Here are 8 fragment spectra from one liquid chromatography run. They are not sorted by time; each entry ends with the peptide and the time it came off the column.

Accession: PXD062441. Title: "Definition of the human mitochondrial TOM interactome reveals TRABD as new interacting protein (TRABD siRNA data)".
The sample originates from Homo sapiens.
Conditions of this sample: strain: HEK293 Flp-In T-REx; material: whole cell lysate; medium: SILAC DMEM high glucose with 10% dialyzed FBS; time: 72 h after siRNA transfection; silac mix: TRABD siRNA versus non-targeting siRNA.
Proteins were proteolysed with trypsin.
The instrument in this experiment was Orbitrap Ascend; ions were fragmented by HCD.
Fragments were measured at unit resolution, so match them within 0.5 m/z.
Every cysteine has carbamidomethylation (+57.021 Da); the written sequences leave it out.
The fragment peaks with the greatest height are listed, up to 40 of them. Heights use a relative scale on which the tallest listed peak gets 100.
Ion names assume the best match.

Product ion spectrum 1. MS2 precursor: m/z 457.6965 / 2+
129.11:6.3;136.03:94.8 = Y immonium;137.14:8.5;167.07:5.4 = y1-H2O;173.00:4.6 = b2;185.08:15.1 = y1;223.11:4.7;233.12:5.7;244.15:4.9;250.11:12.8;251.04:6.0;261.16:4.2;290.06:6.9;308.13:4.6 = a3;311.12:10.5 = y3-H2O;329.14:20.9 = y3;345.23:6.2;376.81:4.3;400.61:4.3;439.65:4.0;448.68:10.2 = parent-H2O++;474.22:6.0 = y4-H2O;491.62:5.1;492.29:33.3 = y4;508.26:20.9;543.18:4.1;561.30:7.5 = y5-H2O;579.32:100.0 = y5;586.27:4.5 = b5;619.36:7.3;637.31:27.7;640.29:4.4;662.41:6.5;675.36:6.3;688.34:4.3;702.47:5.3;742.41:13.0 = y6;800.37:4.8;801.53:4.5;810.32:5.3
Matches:
#1 DGYSYGSR(+10) [0.99]
tR = 16.5 min

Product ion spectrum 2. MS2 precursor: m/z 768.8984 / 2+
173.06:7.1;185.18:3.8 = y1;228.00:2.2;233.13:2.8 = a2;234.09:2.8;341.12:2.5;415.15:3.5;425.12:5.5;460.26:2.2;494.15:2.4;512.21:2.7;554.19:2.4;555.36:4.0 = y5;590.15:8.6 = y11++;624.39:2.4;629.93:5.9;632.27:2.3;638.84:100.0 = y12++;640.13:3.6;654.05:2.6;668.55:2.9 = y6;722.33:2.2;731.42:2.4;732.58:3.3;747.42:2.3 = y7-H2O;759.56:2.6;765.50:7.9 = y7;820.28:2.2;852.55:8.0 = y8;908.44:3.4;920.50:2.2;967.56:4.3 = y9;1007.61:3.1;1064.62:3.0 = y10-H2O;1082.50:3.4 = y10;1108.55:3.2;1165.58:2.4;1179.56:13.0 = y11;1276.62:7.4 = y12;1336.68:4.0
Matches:
#1 LFPPDDSPLPVSSR(+10) [0.99]
tR = 53.7 min

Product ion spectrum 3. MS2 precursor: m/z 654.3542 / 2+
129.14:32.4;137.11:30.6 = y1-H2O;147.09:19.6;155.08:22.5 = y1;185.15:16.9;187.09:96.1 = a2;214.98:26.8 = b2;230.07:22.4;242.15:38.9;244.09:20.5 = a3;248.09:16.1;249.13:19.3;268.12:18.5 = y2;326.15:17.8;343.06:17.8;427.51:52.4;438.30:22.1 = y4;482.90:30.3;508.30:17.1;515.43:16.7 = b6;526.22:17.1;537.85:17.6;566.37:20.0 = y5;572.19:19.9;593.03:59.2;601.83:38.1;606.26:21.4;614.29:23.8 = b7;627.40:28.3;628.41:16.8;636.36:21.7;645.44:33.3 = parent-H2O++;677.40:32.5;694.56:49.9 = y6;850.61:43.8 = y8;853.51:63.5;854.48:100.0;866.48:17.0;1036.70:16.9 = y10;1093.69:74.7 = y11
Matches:
#1 DVGGEGVQQGLLK(+8) [0.99]
tR = 39.1 min

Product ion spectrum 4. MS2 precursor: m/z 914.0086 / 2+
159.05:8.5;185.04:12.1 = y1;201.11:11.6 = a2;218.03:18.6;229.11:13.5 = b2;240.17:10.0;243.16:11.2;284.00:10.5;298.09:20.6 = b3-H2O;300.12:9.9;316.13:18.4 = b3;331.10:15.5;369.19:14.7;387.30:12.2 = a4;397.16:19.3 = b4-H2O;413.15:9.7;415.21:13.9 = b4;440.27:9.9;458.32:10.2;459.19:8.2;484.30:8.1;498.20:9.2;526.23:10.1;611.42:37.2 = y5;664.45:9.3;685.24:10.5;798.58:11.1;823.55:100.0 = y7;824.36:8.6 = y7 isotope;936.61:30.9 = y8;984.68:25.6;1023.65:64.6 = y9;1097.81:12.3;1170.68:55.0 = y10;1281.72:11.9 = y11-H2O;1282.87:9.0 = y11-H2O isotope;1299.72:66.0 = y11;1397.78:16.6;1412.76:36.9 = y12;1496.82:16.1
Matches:
#1 LDSVIEFSIPDSLLIR(+10) [0.99]
tR = 71.5 min

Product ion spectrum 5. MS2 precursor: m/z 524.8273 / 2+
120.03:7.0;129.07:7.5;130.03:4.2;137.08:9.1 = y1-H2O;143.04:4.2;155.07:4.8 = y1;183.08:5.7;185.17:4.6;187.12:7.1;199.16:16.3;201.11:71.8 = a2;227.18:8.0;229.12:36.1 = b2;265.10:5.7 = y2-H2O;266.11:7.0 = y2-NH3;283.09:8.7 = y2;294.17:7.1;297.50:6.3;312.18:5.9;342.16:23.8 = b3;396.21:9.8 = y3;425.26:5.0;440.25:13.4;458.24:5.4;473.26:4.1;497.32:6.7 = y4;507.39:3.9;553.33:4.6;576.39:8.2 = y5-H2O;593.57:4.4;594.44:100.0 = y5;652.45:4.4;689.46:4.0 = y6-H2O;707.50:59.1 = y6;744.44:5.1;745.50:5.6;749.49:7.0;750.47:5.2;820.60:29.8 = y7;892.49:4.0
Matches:
#1 DLILPTIQK(+8) [0.99]
tR = 54.6 min

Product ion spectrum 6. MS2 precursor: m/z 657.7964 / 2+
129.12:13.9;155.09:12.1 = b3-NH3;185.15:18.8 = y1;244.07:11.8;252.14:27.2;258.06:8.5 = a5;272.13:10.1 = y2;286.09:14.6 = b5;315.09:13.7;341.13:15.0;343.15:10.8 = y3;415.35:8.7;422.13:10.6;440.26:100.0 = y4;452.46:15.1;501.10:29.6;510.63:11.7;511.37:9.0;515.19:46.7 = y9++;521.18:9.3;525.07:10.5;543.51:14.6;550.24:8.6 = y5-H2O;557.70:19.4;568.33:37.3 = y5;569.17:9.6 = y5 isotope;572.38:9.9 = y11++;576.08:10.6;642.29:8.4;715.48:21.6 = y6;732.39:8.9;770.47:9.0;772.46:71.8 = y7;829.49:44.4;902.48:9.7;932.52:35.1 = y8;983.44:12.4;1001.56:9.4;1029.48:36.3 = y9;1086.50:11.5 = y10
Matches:
#1 GGGGGPCGFQPASR(+10) [0.99]
tR = 24.9 min

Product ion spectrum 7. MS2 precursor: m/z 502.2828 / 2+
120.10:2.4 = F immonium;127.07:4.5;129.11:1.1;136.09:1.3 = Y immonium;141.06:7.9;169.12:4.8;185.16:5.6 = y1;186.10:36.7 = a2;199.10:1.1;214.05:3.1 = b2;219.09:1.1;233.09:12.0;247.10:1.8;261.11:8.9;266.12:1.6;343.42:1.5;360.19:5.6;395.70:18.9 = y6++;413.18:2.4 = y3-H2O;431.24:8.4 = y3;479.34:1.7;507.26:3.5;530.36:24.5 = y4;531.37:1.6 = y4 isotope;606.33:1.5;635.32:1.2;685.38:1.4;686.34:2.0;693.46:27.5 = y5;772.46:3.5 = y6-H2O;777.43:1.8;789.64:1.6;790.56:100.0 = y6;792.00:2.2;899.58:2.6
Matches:
#1 NVPYVFVR(+10) [0.99]
tR = 48.7 min

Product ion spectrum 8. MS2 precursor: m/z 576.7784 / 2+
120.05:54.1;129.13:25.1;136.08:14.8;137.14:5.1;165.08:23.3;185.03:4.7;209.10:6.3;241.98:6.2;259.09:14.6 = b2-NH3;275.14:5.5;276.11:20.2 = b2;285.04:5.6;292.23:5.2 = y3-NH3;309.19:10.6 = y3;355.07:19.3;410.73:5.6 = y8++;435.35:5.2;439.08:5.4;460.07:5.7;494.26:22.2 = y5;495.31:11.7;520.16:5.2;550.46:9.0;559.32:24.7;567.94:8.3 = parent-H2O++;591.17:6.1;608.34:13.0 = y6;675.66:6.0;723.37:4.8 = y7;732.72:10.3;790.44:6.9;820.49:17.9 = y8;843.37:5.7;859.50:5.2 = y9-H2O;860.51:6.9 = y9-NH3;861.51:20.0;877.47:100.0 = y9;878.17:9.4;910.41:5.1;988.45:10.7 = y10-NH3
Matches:
#1 FQGPDNGQGPK(+8) [0.99]
tR = 18.9 min